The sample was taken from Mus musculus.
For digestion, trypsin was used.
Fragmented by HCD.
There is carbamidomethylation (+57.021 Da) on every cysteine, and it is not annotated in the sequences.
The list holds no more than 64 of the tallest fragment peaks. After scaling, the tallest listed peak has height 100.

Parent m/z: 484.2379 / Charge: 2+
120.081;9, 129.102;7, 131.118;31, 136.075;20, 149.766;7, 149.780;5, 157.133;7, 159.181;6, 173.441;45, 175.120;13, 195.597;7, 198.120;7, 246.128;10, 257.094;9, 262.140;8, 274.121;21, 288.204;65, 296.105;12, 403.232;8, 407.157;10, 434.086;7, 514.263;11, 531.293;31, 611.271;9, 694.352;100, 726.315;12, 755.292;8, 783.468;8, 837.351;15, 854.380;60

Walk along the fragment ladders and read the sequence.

With a charge of 2+, the precursor at m/z 484.2379 amounts to 966.461 Da as a neutral molecule.

The y-ion series, read from the C-terminus, with a start of 19.018 (water plus a proton):
y1 175.120: +156.102 = R
y2 288.204: +113.084 = L/I
y3 403.232: +115.028 = D
y4 531.293: +128.061 = Q
y5 694.352: +163.059 = Y
y6 854.380: +160.028 = C(+57.02)
Gap from the last y ion to MH+: 113.09 = L/I

So the match is LCYQDLR, and its mass works out to 966.459 Da. These steps cannot tell L from I.

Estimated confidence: 0.99
Interpreted peaks: immonium Y = 136.075; y1 = 175.120; a2 = 246.128; b2 = 274.121; y2 = 288.204; y3 = 403.232; internal-YQD = 407.157; y4-NH3 = 514.263; y4 = 531.293; y5 = 694.352; y6-NH3 = 837.351; y6 = 854.380